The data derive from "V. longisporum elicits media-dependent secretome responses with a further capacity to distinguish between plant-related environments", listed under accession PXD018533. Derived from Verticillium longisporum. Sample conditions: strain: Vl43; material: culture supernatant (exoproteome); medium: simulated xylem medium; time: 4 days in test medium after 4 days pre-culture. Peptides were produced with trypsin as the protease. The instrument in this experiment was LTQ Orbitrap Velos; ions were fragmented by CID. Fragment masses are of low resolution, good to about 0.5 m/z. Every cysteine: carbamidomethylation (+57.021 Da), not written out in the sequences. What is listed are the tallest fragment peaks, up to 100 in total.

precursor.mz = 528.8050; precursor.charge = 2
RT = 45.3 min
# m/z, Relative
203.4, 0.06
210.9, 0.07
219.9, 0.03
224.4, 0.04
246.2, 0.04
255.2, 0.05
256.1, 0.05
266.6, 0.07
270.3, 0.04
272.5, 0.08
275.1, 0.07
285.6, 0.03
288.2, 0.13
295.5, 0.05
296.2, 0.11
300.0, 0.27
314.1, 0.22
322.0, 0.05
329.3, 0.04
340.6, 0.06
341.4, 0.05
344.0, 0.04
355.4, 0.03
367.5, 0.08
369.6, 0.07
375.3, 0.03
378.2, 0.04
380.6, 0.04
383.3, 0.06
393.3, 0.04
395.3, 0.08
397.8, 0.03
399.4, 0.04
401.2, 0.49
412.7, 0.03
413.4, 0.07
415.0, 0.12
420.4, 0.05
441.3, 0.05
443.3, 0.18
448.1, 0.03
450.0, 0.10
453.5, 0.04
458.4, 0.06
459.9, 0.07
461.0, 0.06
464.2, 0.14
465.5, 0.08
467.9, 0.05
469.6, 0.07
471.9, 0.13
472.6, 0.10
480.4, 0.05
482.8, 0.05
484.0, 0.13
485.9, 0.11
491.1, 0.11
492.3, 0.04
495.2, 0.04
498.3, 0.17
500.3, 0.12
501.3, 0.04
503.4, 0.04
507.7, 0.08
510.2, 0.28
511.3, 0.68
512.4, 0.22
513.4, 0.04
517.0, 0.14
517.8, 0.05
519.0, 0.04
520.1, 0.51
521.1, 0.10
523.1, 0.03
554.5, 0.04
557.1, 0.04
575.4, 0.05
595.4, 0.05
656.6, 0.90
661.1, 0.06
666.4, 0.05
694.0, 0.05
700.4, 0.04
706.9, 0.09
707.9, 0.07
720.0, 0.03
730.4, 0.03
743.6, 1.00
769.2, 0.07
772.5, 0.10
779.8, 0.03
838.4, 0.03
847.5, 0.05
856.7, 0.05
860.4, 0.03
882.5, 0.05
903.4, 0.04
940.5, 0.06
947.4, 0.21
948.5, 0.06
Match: (+42.01)-ASISPSAILR, 99%
PTMs: acetylation on the N-terminus | Chemical formula: C46H81N13O15 | Calculated mass: 1055.5975 Da | Intensity explained: 35% | Backbone bonds with an ion: 5 of 9 | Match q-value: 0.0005 | Order not shown by the fragments: A1-I3, S6-I8
Assignments:
  288.2 y2
  296.2 b3-H2O
  314.1 b3
  401.2 y3 or b4
  472.6 y9(2+) or y4
  498.3 b5
  520.1 p-H2O(2+)
  656.6 y6
  743.6 y7
  882.5 b9